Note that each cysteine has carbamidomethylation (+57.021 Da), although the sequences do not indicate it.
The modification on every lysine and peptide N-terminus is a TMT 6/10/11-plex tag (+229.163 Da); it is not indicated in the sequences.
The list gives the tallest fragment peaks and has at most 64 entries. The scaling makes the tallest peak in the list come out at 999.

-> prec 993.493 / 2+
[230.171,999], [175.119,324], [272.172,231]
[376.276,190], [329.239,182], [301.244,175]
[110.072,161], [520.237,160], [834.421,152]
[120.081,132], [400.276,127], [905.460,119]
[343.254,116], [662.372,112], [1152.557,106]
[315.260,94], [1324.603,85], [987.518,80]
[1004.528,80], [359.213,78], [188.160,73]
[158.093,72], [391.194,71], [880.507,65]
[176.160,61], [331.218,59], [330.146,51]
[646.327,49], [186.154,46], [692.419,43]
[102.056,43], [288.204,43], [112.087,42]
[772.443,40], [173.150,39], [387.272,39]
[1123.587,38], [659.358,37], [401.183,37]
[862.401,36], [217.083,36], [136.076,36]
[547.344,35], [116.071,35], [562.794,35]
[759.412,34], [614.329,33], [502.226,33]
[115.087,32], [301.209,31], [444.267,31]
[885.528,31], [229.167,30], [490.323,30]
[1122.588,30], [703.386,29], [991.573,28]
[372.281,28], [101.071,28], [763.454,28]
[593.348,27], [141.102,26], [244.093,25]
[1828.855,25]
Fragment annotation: 175.119 y1 | 391.194 y3 | 520.237 y4 | 1152.557 y10 | 1324.603 y12 | 329.239 b1 | 400.276 b2 | 547.344 b3 | 662.372 b4 | 834.421 b6 | 905.460 b7 | 1004.528 b8 | 158.093 y1-NH3 | 502.226 y4-H2O | 301.244 a1 | 372.281 a2 | 244.093 int GDA | 102.056 Imm-E | 112.087 Imm-R-NH3 | 120.081 Imm-F | 230.171 whole tag
Peptide: VAFDGDAVLFSDESER
Confidence: near certain, 99%
Alternative assignments: none found
PTMs: only the fixed ones
Calculated monoisotopic mass: 1984.9581 Da
Explained intensity: 57%
Bond coverage: 10 of 15
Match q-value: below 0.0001
Source protein: Cytosolic 5'-nucleotidase 1A (Nt5c1a, A3KFX0)
Protein positions: 205-220
Observed mass: 1984.971 Da

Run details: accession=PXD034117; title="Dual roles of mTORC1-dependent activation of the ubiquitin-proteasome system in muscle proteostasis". Organism: Mus musculus. The sample: material: skeletal muscle. Protease for the digest: trypsin. The measurements were made on Q Exactive HF.